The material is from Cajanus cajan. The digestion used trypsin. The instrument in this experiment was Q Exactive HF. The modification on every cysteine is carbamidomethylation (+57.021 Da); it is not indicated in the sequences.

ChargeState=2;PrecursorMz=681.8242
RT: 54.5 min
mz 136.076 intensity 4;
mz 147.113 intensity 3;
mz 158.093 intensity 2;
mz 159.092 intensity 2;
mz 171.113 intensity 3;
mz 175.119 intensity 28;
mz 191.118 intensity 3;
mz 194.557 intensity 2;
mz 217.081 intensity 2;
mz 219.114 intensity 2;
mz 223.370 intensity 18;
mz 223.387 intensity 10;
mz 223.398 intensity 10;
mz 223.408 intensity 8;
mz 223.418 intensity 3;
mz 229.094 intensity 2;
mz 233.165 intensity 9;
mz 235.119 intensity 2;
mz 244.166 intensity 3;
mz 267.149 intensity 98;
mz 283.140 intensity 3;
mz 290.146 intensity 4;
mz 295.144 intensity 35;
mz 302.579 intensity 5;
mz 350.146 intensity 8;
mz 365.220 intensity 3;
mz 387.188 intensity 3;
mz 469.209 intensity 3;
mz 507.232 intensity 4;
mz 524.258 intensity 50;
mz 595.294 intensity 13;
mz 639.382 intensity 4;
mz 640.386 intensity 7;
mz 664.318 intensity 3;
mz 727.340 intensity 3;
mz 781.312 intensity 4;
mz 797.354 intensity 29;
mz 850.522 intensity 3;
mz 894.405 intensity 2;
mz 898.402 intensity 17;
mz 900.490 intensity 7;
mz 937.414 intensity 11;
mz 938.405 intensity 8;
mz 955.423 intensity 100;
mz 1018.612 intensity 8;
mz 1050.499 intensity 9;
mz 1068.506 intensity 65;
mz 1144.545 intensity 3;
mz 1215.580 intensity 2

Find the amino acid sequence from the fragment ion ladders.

The precursor m/z of 681.8242 at charge 2+ translates to a neutral mass of 1361.634 Da.

y ladder (C-terminus first), start = water + proton (19.018):
y1 175.119: +156.101 = R
y2 290.146: +115.027 = D
y4 524.258: +234.112 = a mass that would fit A + Y, or F + S, or H + P
y5 595.294: +71.036 = A
y7 797.354: +202.060 = a mass that would fit A + M, or D + S
y8 898.402: +101.048 = T
y9 955.423: +57.021 = G
y10 1068.506: +113.083 = L/I
y11 1215.580: +147.074 = F
Subtracting the last y ion from MH+: 147.06 = F

These singly charged ions give only part of the sequence: FFLGT[202.060]A[234.112]DR. Each L may be isoleucine.

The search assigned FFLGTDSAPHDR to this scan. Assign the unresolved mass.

202.060: DS, 202.059 by calculation
234.112: PH, 234.112 by calculation
The peptide's calculated mass is 1361.636 Da.

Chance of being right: 0.99
Ion assignments: 175.119 [y(1)], 290.146 [y(2)], 524.258 [y(4)], 595.294 [y(5)], 797.354 [y(7)], 898.402 [y(8)], 955.423 [y(9)], 1068.506 [y(10)], 1215.580 [y(11)], 295.144 [b(2)], 158.093 [y(1)-NH3], 507.232 [y(4)-NH3], 664.318 [y(6)-H2O], 937.414 [y(9)-H2O], 938.405 [y(9)-NH3], 469.209 [y(9)-H2O++], 1050.499 [y(10)-H2O], 267.149 [a(2)], 171.113 [internal LG], 217.081 [internal TD], 235.119 [internal PH], 350.146 [internal PHD], 387.188 [internal LGTD]